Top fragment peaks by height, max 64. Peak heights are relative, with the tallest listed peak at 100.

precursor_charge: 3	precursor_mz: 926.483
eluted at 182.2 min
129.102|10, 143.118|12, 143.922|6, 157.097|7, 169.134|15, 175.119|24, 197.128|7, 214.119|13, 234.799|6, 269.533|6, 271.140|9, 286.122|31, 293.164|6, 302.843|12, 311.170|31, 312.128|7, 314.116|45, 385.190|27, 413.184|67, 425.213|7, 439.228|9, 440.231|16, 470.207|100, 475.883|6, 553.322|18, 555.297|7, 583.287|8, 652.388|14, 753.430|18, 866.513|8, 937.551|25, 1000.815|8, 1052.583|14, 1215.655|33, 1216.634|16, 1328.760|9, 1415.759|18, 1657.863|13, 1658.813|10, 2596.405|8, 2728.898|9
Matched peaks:
129.102 internal VG-CO
157.097 internal VG
169.134 internal PV-CO
175.119 y(1)
197.128 internal PV
214.119 internal VN
271.140 internal GVN
286.122 a(3)
311.170 internal VNP
314.116 b(3)
385.190 a(4)
413.184 b(4)
425.213 internal NPVN
439.228 internal PVNQ
440.231 y(3)
470.207 b(5)
553.322 y(4)
555.297 a(6)
583.287 b(6)
652.388 y(5)
753.430 y(6)
866.513 y(7)
937.551 y(8)
1052.583 y(9)
1215.655 y(10)
1415.759 y(12)
1657.863 y(14)
Candidates, best first:
  C[+39.9949]GIVGIAGVNPVNQSIYDALTVLQHR 70%
  other 30%

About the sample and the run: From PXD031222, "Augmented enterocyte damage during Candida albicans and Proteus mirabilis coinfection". Species in the dataset: Candida albicans and Proteus mirabilis HI4320. Sample details: strain: HI4320; medium: KBM cell culture medium; treatment: none (unconditioned medium); time: 5 h. The digesting enzyme was trypsin. The instrument was Q Exactive HF.